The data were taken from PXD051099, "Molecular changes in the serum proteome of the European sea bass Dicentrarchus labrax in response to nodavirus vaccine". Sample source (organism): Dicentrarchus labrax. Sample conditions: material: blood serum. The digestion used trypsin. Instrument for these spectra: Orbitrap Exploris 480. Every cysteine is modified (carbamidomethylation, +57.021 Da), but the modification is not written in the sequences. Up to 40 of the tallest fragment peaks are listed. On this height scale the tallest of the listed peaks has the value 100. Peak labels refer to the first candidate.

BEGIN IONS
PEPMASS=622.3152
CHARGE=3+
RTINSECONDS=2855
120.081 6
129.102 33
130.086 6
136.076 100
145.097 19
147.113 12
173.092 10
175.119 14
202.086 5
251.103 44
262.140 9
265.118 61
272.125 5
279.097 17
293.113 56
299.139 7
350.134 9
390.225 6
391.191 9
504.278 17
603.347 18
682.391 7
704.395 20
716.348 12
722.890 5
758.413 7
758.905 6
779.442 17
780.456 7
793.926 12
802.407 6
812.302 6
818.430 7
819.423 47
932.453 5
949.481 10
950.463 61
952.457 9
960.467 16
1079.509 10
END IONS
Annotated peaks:
imm F: 120.08
y1-18: 129.10
y1-17: 130.09
imm Y: 136.08
y1: 147.11
a2: 251.10
y2: 262.14
int AAE: 272.13
b2: 279.10
b3: 350.13
y6: 716.35
y12(2+): 722.89
y13(2+): 758.41
y14(2+): 793.93
b14(2+): 802.41
y8: 960.47
Top candidate: DYAAEVKKPFPEIDDK (confidence 90%)
Formula: C85H129N19O28 | Calculated monoisotopic mass: 1863.9254 Da | Share of listed intensity explained: 41% | Bonds covered: 7 of 15 | Source protein: PLA2c domain-containing protein (LOC127356989, A0A8C4P078) | Position in protein: 472-487 | Organism: Dicentrarchus labrax | Order not shown by the fragments: D1-Y2, E5-K8, P9-F10, P11-D14
Probably mixed in: YEMDTVLSER [z=2] - y1 175.12, b2 293.11, y3 391.19, y4 504.28, y5 603.35, y6 704.40, y7 819.42, y8 950.46, y9 1079.51